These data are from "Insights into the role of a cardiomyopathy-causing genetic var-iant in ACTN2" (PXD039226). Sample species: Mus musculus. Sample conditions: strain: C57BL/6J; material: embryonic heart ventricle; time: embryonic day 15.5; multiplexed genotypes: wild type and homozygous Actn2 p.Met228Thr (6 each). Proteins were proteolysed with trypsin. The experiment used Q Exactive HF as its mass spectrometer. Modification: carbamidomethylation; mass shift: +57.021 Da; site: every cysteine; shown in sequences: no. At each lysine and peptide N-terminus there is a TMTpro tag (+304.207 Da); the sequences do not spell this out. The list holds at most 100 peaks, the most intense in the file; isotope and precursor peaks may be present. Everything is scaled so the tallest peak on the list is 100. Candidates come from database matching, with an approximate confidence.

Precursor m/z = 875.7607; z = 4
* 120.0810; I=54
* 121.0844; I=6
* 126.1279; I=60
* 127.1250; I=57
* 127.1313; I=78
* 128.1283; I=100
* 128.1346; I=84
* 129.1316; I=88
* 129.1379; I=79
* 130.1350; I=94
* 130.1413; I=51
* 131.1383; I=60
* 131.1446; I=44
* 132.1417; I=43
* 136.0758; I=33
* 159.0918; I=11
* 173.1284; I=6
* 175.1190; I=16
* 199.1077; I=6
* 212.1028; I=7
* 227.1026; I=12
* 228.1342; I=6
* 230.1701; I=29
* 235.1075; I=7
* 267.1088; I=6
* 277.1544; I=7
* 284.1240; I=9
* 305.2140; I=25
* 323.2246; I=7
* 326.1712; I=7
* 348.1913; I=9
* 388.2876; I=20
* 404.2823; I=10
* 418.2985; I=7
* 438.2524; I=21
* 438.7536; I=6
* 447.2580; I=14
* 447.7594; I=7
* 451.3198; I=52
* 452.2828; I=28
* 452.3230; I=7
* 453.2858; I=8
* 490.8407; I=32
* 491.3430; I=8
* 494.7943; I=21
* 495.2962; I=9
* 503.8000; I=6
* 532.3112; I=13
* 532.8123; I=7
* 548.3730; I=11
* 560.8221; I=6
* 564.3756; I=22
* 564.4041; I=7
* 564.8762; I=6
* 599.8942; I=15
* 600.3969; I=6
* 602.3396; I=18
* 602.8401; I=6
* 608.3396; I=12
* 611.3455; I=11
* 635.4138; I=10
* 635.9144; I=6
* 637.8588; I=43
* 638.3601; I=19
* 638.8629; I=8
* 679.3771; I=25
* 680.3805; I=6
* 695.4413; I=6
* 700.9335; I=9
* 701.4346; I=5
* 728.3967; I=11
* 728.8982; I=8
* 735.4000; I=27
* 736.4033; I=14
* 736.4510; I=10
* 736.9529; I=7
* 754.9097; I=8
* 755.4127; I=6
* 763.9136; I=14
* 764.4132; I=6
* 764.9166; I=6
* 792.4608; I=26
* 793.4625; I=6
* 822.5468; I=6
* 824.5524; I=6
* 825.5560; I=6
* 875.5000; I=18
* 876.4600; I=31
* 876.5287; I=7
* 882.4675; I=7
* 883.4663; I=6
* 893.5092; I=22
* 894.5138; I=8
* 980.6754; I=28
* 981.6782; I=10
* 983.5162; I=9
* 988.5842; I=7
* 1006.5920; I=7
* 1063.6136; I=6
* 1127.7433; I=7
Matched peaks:
- y(1) +K, 451.3198
- y(3) +PK, 980.6754
- y(3)++, 490.8407
- y(4) +F, 1127.7433
- y(4)++, 564.3756
- y(5)++ +A, 599.8942
- y(6)++ +A, 635.4138
- y(7)++ +M, 700.9335
- y(8)++ +A, 736.4510
- b(3) +ATM, 608.3396
- b(4) +A, 679.3771
- b(5) +L, 792.4608
- b(6) +T, 893.5092
- b(7) +L, 1006.5920
- b(8) +G, 1063.6136
- b(7)-H2O, 988.5842
- int(LGG), 228.1342
- int(YAI), 348.1913
- Imm-F, 120.0810
- Imm-Y, 136.0758
- whole tag, 305.2140
- reporter ion, 126.1279
- reporter ion, 127.1250
- reporter ion, 127.1313
- reporter ion, 128.1283
- reporter ion, 128.1346
- reporter ion, 129.1316
- reporter ion, 129.1379
- reporter ion, 130.1350
- reporter ion, 130.1413
- reporter ion, 131.1383
- reporter ion, 131.1446
- reporter ion, 132.1417
- Imm-F iso1, 121.0844
- y(1) iso1, 452.3230
- y(3)++ iso1, 491.3430
- y(4)++ iso1, 564.8762
- y(5)++ iso1, 600.3969
- y(6)++ iso1, 635.9144
- b(4) iso1, 680.3805
- y(7)++ iso1, 701.4346
- y(8)++ iso1, 736.9529
- b(5) iso1, 793.4625
- b(6) iso1, 894.5138
- y(3) iso1, 981.6782
Hits:
- ATMALTLGGTAYAIYLLAMAAFPKK (prob. 99%)
Modifications: only the fixed ones
Molecular formula: C145[13C]21H270N30[15N]6O40S2
Monoisotopic mass: 3499.0168 Da
Precursor error: -0.9 ppm
Explained intensity: 68%
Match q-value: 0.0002
Residues whose order the peaks leave open: A1-M3, G9-L17, P23-K24